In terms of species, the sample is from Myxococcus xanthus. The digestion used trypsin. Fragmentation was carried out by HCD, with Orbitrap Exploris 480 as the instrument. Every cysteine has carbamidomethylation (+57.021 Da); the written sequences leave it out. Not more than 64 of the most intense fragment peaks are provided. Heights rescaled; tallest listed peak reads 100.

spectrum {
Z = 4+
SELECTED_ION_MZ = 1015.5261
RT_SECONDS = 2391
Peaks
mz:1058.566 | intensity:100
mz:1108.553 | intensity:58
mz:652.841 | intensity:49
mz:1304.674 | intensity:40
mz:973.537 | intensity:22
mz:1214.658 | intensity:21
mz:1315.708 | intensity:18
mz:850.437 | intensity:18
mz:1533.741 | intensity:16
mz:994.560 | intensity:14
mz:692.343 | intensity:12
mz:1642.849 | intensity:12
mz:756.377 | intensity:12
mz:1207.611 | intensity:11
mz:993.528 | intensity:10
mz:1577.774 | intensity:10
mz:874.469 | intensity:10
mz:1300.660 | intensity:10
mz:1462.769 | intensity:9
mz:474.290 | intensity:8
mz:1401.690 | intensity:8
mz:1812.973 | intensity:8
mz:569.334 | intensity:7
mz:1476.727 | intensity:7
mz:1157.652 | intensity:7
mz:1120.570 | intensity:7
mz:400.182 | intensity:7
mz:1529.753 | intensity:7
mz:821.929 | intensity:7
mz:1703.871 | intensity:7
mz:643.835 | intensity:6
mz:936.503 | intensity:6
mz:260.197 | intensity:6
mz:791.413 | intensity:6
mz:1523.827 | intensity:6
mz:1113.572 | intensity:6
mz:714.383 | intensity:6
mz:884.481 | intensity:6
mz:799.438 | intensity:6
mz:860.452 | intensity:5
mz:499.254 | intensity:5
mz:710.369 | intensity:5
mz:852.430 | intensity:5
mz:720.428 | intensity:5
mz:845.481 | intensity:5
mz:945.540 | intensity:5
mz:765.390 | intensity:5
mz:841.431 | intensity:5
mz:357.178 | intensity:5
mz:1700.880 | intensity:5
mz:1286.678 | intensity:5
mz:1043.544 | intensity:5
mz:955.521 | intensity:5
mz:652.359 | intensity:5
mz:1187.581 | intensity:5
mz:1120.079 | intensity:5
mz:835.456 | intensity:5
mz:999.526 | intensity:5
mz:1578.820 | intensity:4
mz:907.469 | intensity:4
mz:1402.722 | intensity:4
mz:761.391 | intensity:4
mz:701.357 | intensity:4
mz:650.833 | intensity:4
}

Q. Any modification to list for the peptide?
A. Yes, the peptide bears deamidation on N31.

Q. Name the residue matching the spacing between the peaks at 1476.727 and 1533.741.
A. That is a gap of 57.014, so it matches glycine (G) (residue mass 57.021).

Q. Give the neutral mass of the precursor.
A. The m/z less the proton mass (1.00728), all multiplied by 4, is 4058.075 Da.

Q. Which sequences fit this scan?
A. SGTLTYEAVHQLTQLGLGQSTAVGIGGDPVN[Deamidated]GTDFVDVLK (probable)

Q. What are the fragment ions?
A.
260.20	y2
474.29	y4
720.43	y6
835.46	y7
936.50	y8
993.53	y9
1108.55	y10
1207.61	y11
1304.67	y12
652.84	y12^2
1476.73	y14
1533.74	y15
1703.87	y17
852.43	y17^2
1187.58	b11
1300.66	b12
650.83	b12^2
1401.69	b13
701.36	b13^2
1529.75	b14
765.39	b14^2
1642.85	b15
821.93	b15^2
850.44	b16^2
1812.97	b17
999.53	b19^2
1286.68	y12-H2O
643.84	y12-H2O^2
692.34	b13-H2O^2
756.38	b14-H2O^2
841.43	b16-H2O^2
1120.08	b22-H2O^2
1120.57	b22-NH3^2

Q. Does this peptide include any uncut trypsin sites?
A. The peptide contains none.

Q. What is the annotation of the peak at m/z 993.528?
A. That peak, m/z 993.528, is y9: the last 9 residues (GTDFVDVLK), charge 1+.

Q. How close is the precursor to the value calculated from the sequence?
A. Taking 1015.5194 as the calculated m/z, the error equals +6.6 ppm.